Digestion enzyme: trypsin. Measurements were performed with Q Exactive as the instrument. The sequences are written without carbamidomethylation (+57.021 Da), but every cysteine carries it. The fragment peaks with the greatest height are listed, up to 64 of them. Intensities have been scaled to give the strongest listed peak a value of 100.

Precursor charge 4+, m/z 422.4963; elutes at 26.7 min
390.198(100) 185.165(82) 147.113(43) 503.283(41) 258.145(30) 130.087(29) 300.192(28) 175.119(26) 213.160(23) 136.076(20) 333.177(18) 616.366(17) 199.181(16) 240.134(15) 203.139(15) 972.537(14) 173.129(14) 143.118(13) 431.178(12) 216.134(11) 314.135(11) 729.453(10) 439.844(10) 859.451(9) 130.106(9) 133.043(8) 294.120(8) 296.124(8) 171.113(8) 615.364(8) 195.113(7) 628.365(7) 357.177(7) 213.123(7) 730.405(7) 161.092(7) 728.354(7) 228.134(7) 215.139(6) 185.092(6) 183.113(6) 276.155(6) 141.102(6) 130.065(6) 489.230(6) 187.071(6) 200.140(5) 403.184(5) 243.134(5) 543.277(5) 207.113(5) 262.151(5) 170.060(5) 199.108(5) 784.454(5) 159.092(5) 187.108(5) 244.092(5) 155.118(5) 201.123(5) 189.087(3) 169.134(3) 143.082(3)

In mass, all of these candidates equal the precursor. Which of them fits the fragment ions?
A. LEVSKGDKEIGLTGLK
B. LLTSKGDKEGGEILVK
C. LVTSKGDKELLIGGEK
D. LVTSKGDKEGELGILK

C
The number of matched b and y ions is 2 for A, 2 for B, 8 for C and 3 for D.

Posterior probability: 0.99
Peak annotations: y1 147.11; y2 276.16; y3 333.18; y4 390.20; y5 503.28; y6 616.37; y7 729.45; b2 213.16; y1-NH3 130.09; y2-H2O 258.15; a2 185.17; int IG-CO 143.12; int TS-CO 161.09; int IG 171.11; int VT-CO 173.13; int VT-H2O 183.11; int GE 187.07; int TS 189.09; int VT 201.12; int EL-CO 215.14; int SK 216.13; int IGG 228.13; int EL 243.13; int GGE 244.09; int IGGE 357.18